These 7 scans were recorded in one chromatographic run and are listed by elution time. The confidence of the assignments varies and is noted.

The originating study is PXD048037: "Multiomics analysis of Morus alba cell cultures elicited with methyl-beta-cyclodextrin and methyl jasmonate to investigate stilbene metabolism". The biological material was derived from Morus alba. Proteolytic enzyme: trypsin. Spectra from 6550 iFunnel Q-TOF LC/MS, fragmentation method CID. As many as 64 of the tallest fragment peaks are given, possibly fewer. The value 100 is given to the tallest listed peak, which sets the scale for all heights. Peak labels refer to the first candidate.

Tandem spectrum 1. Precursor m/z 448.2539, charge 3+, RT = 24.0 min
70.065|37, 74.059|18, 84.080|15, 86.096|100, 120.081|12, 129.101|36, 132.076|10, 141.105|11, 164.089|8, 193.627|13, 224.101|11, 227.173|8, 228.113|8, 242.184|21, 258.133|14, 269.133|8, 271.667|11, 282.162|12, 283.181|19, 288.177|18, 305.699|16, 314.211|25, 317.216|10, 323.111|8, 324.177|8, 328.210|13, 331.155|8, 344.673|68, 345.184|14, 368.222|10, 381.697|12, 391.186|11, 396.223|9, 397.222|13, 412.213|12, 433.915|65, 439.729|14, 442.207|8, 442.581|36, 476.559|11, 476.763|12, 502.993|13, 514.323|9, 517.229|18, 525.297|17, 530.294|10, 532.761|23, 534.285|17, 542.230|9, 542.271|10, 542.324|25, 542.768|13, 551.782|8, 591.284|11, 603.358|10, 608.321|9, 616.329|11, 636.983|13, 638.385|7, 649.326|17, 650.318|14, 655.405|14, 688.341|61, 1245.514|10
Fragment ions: no assignments
Candidate peptides: no peptide assigned
Neutral mass: 1341.740 Da

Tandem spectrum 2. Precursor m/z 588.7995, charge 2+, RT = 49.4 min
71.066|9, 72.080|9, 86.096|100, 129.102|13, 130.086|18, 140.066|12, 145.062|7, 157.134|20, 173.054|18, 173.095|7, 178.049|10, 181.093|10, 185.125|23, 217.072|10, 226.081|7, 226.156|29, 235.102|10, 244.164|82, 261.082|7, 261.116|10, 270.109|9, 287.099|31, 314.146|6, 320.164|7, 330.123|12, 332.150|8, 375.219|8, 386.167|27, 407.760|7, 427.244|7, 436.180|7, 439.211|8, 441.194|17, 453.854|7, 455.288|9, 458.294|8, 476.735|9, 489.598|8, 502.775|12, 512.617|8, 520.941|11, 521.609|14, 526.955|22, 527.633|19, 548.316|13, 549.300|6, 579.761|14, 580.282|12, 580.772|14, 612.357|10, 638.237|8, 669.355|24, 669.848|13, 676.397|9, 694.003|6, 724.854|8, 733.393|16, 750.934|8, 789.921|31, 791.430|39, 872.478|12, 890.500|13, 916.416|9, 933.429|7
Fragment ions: 72.08 -> Imm-V, 86.10 -> Imm-L/I, 129.10 -> y1-H2O, 130.09 -> y1-NH3, 145.06 -> a2, 173.05 -> b2, 226.16 -> y2-H2O, 244.16 -> y2, 287.10 -> b3, 386.17 -> b4, 502.78 -> y9^2, 580.28 -> precursor-NH3^2, 676.40 -> y6, 791.43 -> y7, 890.50 -> y8, 933.43 -> b9
Candidate peptides:
1) N[Deamidated]GNVDTAFIPK [98%]
Calculated monoisotopic mass: 1175.5823 Da; Neutral mass: 1175.584 Da

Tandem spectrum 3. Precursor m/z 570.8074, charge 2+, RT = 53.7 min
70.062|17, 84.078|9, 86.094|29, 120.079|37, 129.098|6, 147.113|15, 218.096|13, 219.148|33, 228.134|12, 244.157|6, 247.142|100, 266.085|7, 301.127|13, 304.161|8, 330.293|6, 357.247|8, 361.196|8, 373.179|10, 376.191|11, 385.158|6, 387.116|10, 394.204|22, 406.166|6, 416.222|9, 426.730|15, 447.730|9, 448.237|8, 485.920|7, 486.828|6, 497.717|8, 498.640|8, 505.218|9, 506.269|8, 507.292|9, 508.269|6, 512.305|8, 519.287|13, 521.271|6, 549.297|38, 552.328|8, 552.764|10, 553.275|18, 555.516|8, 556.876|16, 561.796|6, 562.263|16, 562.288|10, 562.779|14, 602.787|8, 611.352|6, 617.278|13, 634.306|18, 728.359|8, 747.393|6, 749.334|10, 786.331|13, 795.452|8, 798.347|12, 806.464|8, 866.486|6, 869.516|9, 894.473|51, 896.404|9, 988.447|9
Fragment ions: 86.09 -> Imm-L/I, 120.08 -> Imm-F, 147.11 -> y1, 219.15 -> a2, 247.14 -> b2, 373.18 -> internal GSGK[Carbamyl], 394.20 -> b3, 447.73 -> y8^2, 507.29 -> b4, 519.29 -> y5, 521.27 -> y9^2, 561.80 -> precursor-H2O^2, 562.29 -> precursor-NH3^2, 617.28 -> y6-NH3, 634.31 -> y6, 747.39 -> y7, 894.47 -> y8
Candidate peptides:
1) VFFLDGSGK[Carbamyl]K [80%]
2) none of these [20%]
Neutral mass: 1139.600 Da

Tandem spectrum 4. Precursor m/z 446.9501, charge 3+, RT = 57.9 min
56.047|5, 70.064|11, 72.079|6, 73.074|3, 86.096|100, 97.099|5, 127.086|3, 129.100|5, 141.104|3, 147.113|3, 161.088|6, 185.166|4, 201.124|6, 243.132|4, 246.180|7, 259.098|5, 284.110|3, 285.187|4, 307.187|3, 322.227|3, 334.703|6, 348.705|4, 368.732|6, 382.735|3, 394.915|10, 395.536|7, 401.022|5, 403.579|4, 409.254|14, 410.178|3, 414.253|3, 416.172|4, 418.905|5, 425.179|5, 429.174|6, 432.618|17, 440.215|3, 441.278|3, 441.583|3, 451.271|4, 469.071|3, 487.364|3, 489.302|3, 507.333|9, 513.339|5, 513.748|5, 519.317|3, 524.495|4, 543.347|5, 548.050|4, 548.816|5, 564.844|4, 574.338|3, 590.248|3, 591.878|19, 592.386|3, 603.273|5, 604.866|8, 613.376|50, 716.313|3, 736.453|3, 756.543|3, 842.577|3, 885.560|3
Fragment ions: 70.06 -> Imm-P, 72.08 -> Imm-V, 86.10 -> Imm-L/I, 129.10 -> y1-H2O, 147.11 -> y1, 243.13 -> internal EI, 246.18 -> y2, 322.23 -> y5^2, 348.71 -> b6^2, 409.25 -> y10^3, 441.28 -> precursor-NH3^3, 507.33 -> y8^2, 513.34 -> y4-NH3, 564.84 -> y9^2, 604.87 -> y10-NH3^2, 613.38 -> y10^2, 756.54 -> y6, 885.56 -> y7
Candidate peptides:
1) IPDKEILK[Carbamyl]IVK [70%]
2) IPDK[Carbamyl]EILKIVK [5%]
3) none of these [25%]
Neutral mass: 1337.828 Da

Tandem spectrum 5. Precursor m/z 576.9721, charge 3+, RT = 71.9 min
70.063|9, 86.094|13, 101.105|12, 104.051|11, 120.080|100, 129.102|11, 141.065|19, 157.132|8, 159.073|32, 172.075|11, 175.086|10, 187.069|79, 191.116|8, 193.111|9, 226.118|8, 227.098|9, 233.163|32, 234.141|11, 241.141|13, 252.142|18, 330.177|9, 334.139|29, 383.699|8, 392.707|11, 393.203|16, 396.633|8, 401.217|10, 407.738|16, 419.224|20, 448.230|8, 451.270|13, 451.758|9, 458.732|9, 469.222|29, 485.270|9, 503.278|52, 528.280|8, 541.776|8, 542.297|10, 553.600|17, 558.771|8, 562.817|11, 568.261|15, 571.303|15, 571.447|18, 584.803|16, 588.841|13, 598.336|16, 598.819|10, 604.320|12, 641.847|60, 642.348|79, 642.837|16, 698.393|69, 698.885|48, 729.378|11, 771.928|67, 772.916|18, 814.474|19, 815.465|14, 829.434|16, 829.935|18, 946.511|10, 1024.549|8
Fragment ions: 70.06 -> Imm-P, 86.09 -> Imm-L/I, 104.05 -> Imm-M, 120.08 -> Imm-F, 129.10 -> y1-H2O, 187.07 -> b2, 234.14 -> y2, 252.14 -> y5^2, 334.14 -> b3, 383.70 -> b7-H2O^2, 392.71 -> b7^2, 407.74 -> y8^2, 451.27 -> internal ISLH, 469.22 -> internal SLHM, 485.27 -> y5-H2O, 503.28 -> y5, 541.78 -> y10^2, 571.30 -> precursor-NH3^3, 598.34 -> y11^2, 604.32 -> y6, 641.85 -> y12^2, 642.35 -> y12^2 iso1, 698.39 -> y13^2, 771.93 -> y14^2, 814.47 -> y8, 829.43 -> y15^2, 829.94 -> y15^2 iso1
Candidate peptides:
1) ADFISLHMPLTPATSK [99%]
Calculated monoisotopic mass: 1727.8916 Da; Neutral mass: 1727.894 Da; Specificity: one end was not made by the enzyme

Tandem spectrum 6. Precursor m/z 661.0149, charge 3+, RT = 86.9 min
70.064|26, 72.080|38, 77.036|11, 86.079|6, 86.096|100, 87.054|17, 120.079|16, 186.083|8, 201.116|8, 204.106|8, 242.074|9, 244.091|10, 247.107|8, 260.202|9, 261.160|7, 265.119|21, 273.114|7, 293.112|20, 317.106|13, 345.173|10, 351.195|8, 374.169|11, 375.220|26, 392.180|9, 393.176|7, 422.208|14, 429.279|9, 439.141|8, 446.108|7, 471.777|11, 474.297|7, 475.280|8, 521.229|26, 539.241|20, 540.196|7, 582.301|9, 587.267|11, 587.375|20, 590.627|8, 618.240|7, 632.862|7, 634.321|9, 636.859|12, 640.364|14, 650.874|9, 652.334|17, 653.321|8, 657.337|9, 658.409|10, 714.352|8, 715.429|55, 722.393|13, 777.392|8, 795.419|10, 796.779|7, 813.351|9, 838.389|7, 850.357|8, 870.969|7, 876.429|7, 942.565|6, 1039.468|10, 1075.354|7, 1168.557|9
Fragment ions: no assignments
Candidate peptides: no reliable match
Neutral mass: 1980.023 Da

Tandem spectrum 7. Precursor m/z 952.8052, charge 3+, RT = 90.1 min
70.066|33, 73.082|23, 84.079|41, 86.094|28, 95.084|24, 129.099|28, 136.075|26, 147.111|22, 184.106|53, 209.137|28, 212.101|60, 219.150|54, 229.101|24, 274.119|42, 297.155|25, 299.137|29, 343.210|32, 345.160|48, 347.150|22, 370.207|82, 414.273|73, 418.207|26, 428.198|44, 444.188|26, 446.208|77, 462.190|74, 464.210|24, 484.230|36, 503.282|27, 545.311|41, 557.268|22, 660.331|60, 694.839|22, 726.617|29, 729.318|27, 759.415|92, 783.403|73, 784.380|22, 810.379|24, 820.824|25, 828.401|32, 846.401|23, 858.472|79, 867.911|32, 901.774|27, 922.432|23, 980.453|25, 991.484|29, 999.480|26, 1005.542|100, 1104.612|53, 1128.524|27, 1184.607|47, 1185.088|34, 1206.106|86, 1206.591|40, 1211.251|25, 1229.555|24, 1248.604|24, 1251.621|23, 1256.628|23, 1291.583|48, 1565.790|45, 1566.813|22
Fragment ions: 70.07 -> Imm-P, 84.08 -> Imm-K-NH3, 86.09 -> Imm-L/I, 136.08 -> Imm-Y, 147.11 -> y1, 229.10 -> internal MP, 274.12 -> b3, 345.16 -> b4, 414.27 -> y4, 428.20 -> b5-H2O, 446.21 -> b5, 503.28 -> y9^2, 545.31 -> y5, 660.33 -> y6, 694.84 -> b13^2, 729.32 -> b8, 759.42 -> y7, 810.38 -> b9-H2O, 828.40 -> b9, 858.47 -> y8, 999.48 -> b10, 1005.54 -> y9, 1104.61 -> y10, 1128.52 -> b11, 1206.11 -> y21^2, 1256.63 -> y22^2
Candidate peptides:
1) AMAATPADVK[Carbamyl]EFP[Oxidation]NSYVFVVDMPGLK [35%]
2) AMAATP[Oxidation]ADVK[Carbamyl]EFPNSYVFVVDMPGLK [5%]
3) none of these [60%]
Neutral mass: 2855.394 Da